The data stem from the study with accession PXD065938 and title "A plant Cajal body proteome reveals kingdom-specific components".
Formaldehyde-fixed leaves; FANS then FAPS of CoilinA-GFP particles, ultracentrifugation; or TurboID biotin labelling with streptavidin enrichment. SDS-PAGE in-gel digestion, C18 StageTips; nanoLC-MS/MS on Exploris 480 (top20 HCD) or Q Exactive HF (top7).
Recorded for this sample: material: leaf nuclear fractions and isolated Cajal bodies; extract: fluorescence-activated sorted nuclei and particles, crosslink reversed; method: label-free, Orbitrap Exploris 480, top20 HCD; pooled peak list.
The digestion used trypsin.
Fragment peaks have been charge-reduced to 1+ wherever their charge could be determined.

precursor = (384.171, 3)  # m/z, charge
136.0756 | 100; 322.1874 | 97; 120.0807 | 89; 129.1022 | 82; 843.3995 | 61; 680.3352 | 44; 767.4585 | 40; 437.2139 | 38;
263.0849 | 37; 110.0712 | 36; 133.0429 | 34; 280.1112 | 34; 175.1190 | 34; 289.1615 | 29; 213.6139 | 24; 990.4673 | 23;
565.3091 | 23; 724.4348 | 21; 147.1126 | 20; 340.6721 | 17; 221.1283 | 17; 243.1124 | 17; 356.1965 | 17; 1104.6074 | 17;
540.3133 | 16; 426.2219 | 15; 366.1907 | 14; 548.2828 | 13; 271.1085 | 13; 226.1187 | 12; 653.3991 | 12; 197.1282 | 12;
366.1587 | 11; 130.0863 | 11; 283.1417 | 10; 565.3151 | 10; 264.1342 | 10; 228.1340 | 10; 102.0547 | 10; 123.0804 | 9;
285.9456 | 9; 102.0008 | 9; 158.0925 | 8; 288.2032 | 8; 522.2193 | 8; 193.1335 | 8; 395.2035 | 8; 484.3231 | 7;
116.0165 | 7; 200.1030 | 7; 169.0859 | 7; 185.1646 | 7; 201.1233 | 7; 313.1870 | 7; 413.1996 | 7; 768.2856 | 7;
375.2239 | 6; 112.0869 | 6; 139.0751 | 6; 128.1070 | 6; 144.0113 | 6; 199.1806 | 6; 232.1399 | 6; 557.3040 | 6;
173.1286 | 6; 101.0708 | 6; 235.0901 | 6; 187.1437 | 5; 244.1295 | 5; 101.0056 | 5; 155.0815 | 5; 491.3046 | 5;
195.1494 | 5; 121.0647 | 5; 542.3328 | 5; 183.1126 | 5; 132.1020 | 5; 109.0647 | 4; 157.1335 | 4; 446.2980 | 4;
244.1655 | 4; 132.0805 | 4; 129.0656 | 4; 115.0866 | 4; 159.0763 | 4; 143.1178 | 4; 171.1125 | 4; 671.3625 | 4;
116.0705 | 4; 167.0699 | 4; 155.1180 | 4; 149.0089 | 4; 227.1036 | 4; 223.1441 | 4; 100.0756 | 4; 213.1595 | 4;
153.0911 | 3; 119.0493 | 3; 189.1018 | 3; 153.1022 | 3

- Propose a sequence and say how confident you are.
  C[+57.0215]FYDKDFR - 0.99

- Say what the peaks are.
  136.0756 -> Y immonium | 322.1874 -> y2 | 120.0807 -> F immonium | 843.3995 -> y6 | 680.3352 -> y5 | 437.2139 -> y3 | 133.0429 -> a1 | 280.1112 -> a2 | 175.1190 -> y1 | 990.4673 -> y7 | 565.3091 -> y4 | 340.6721 -> y5++ | 548.2828 -> y4-NH3 | 158.0925 -> y1-NH3 | 522.2193 -> YDKD internal | 413.1996 -> y6-H2O++ | 112.0869 -> R-NH3 immonium | 244.1295 -> DK internal

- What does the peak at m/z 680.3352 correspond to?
  m/z 680.3352 is due to y5, that is, the last 5 residues (DKDFR), charge 1+.